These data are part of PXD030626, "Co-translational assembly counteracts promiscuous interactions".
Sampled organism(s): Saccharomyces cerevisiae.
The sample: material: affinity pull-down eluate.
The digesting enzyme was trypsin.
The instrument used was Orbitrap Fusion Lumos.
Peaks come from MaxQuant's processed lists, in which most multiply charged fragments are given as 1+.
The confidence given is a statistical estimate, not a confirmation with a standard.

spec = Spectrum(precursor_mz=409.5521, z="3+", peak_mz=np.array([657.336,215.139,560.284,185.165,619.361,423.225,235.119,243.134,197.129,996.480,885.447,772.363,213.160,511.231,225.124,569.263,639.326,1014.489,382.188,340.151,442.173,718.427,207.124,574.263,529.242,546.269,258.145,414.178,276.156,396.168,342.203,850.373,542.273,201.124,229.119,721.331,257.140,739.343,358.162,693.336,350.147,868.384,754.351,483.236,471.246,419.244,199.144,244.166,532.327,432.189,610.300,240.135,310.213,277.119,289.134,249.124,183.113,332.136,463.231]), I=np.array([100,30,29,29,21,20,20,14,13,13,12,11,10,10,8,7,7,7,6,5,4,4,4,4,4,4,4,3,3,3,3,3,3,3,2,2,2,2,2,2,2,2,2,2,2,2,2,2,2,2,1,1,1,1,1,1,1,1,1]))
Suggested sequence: VLELDPHFEK
Confidence: 99%
Mass error: +0.1 ppm | Share of listed intensity explained: 80% | Bonds covered: 7 of 9 | Source protein: General transcriptional corepressor CYC8 (CYC8, P14922) | Taxon: Saccharomyces cerevisiae
Annotated peaks: 185.165 (a2); 201.124 (internal-LD-CO); 207.124 (internal-PH-CO); 213.160 (b2); 215.139 (internal-LE-CO); 225.124 (internal-LE-H2O); 229.119 (internal-LD); 235.119 (internal-PH); 243.134 (internal-LE); 249.124 (internal-FE-CO); 258.145 (y2-H2O); 276.156 (y2); 277.119 (internal-FE); 340.151 (internal-ELD-H2O); 342.203 (b3); 350.147 (internal-DPH); 358.162 (internal-ELD); 382.188 (internal-PHF); 396.168 (internal-HFE-H2O); 414.178 (internal-HFE); 423.225 (y3); 463.231 (internal-LDPH); 471.246 (internal-LELD); 511.231 (internal-PHFE); 542.273 (y4-H2O); 560.284 (y4); 639.326 (y5-H2O); 657.336 (y5); 754.351 (y6-H2O); 772.363 (y6); 885.447 (y7); 996.480 (y8-H2O); 1014.489 (y8)